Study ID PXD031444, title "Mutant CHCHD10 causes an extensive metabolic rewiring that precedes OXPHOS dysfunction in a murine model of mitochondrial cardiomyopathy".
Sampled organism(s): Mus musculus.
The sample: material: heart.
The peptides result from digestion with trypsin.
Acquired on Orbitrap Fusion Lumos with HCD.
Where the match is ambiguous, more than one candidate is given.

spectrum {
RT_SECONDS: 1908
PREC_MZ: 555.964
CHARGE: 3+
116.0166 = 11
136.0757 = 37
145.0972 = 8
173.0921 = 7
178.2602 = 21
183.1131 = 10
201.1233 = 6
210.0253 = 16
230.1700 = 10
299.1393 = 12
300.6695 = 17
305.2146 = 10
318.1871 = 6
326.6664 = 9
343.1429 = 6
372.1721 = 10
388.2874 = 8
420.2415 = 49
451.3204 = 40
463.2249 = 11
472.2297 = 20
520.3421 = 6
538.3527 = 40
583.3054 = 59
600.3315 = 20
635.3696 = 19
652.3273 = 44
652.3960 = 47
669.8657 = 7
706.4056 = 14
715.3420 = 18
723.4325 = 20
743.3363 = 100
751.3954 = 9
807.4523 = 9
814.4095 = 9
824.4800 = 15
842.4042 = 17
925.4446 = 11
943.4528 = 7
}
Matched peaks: imm. Y 136.0757; internal TA-CO 145.0972; internal TA 173.0921; internal VT-H2O 183.1131; internal VT 201.1233; tag ion 305.2146; y3-NH3^2 318.1871; b1 420.2415; y1 451.3204; y2-H2O 520.3421; y2 538.3527; b2 583.3054; y3-NH3 635.3696; y3 652.3960; y4-NH3 706.4056; a3 715.3420; y4 723.4325; b3 743.3363; y5-NH3 807.4523; a4 814.4095; y5 824.4800; b4 842.4042; b5-H2O 925.4446; b5 943.4528
Top hit: [+304.2071]-DYC[+57.0215]VTANSK[+304.2071] [99%]
Chemical formula: C59[13C]14H118N14[15N]4O23S; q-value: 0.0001; Taxon: Mus musculus; Residues the ladder does not order: none